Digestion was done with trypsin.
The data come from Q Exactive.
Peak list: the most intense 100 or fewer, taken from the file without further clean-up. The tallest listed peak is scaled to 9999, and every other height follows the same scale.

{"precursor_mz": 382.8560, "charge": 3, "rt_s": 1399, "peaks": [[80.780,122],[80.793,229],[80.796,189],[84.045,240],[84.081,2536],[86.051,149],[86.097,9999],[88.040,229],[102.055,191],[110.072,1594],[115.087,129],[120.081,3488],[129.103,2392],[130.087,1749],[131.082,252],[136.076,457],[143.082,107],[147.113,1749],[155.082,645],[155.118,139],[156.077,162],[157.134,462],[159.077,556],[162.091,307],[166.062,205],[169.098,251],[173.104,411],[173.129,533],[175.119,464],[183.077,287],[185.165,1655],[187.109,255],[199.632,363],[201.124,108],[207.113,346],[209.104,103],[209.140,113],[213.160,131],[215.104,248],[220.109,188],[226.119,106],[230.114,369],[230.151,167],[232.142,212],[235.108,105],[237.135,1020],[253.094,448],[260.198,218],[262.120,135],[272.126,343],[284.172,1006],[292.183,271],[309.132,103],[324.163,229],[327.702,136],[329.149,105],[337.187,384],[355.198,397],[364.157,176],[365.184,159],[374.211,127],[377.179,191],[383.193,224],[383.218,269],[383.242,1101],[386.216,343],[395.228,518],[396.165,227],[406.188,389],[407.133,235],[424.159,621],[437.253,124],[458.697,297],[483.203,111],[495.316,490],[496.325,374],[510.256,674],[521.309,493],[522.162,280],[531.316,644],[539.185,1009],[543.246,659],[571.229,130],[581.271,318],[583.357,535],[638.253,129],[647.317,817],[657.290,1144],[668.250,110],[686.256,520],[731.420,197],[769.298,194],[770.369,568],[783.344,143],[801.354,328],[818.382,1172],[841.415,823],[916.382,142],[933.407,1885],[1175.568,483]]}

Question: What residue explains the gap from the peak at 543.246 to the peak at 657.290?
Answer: Peak-to-peak difference 114.044; matches asparagine (N), residue mass 114.043.

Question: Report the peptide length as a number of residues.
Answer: 10 residues.

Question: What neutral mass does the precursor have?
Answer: It comes to 1145.546 Da, via (m/z − 1.00728) × 3.

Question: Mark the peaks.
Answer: 175.119 y1, 406.188 y3, 543.246 y4, 272.126 y4^2, 657.290 y5, 329.149 y5^2, 770.369 y6, 841.415 y7, 235.108 b2, 377.179 b4, 207.113 a2, 230.114 int SAA, 86.097 imm. L/I, 110.072 imm. H, 120.081 imm. F

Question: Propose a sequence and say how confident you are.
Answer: FSAALNHC[Carbamidomethyl]AR [almost certain]

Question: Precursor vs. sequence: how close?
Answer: Calculated m/z: 382.8539; error: +5.4 ppm.

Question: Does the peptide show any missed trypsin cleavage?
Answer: No.

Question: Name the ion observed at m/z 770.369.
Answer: The ion y6 accounts for m/z 770.369: the last 6 residues (LNHCAR), charge 1+.